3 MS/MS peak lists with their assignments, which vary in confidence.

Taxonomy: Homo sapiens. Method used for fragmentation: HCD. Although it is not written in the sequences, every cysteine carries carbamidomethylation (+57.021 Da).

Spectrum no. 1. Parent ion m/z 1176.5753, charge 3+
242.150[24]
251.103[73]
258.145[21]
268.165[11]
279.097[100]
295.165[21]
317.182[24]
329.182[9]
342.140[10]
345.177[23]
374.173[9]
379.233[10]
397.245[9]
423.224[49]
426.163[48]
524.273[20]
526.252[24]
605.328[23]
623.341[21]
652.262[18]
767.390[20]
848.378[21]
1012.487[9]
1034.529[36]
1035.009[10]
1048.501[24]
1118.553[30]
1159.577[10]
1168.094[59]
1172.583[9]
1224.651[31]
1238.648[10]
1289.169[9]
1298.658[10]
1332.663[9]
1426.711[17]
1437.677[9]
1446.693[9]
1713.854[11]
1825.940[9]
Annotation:
| m/z | ion |
|---|---|
| 295.17 | y2 +LY |
| 526.25 | y5 +SSG |
| 767.39 | y7 +LQ |
| 1034.53 | y30+++ |
| 279.10 | b2 +DY |
| 426.16 | b3 +F |
| 652.26 | b5 +PE |
| 848.38 | b7 +PV |
| 1048.50 | b9 +TV |
| 251.10 | a2 |
| 242.15 | internal GAL |
| 258.15 | internal SGL |
| 268.17 | internal PAV |
| 329.18 | internal LQS |
| 345.18 | internal TSGV |
| 374.17 | internal FPE |
| 397.25 | internal PVTV |
| 423.22 | internal PEPV |
| 524.27 | internal PEPVT |
| 623.34 | internal PEPVTV |
Ranked matches:
* DYFPEPVTVSWNSGALTSGVHTFPAVLQSSGLY picked at isotope +1, probability 0.85
* something unlisted, probability 0.15

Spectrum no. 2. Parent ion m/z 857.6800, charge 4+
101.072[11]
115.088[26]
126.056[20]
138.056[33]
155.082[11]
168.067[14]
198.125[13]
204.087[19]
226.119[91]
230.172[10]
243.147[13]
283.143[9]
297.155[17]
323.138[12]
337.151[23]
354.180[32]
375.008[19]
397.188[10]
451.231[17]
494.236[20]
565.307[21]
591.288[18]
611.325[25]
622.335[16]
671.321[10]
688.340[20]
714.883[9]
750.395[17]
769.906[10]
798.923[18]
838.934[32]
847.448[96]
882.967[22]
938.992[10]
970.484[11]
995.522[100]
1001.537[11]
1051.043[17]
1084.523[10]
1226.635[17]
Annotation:
| m/z | ion |
|---|---|
| 611.33 | y6 |
| 622.34 | y12++ |
| 714.88 | y14++ +GQ |
| 750.40 | y15++ +A |
| 798.92 | y16++ +P |
| 847.45 | y17++ +P |
| 565.31 | y17+++ |
| 882.97 | y18++ +A |
| 995.52 | y20++ +PQ |
| 397.19 | b4 |
| 494.24 | b5 +P |
| 591.29 | b6 +P |
| 688.34 | b7 +P |
| 970.48 | b11 |
| 1084.52 | b12 +N |
| 1001.54 | y10-NH3 |
| 1226.64 | y12-NH3 |
| 838.93 | y17-NH3++ |
| 323.14 | b3-NH3 |
| 671.32 | b7-NH3 |
| 155.08 | internal GP |
| 198.13 | internal PQ-CO |
| 226.12 | internal PQ |
| 283.14 | internal PQG |
| 297.16 | internal PQA |
| 354.18 | internal QPQ |
| 451.23 | internal PPAGQ |
| 101.07 | Q immonium |
Ranked matches:
* NPQGPPPPAGGNPQQ(deam)PQAPPAGQPQGPPRPPQGGR, probability 0.30
* NPQGPPPPAGGNPQ(deam)QPQAPPAGQPQGPPRPPQGGR, probability 0.30
* NPQGPPPPAGGNPQQPQAPPAGQPQGPPRPPQGGR picked at isotope +1, probability 0.15
* NPQGPPPPAGGN(deam)PQQPQAPPAGQPQGPPRPPQGGR, probability 0.10

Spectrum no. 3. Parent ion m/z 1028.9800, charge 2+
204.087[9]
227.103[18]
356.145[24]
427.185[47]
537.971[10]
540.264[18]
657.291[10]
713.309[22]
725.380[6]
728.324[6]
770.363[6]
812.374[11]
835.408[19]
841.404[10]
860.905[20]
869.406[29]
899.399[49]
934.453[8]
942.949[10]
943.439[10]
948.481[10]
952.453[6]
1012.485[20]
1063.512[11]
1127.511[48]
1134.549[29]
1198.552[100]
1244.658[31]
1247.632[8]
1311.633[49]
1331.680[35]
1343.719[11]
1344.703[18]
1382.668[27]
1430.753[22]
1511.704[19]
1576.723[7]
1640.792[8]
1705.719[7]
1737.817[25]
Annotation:
| m/z | ion |
|---|---|
| 713.31 | y5 |
| 812.37 | y6 +V |
| 899.40 | y7 +S |
| 1012.49 | y8 +L |
| 1127.51 | y9 +D |
| 1198.55 | y10 +A |
| 1311.63 | y11 +I |
| 1382.67 | y12 +A |
| 1511.70 | y13 +E |
| 1737.82 | y15 +PE |
| 869.41 | y15++ |
| 942.95 | y16++ +F |
| 835.41 | y7-CH4SO |
| 948.48 | y8-CH4SO |
| 1063.51 | y9-CH4SO |
| 1134.55 | y10-CH4SO |
| 1247.63 | y11-CH4SO |
| 860.91 | y15-NH3++ |
| 657.29 | b6-H2O |
| 728.32 | b7-H2O |
| 841.40 | b8-H2O |
| 227.10 | internal PE |
| 356.15 | internal PEE |
| 427.19 | internal PEEA |
| 540.26 | internal PEEAI |
Ranked matches:
* ATFPEEAIADLSVNM(ox)YNR, probability 0.99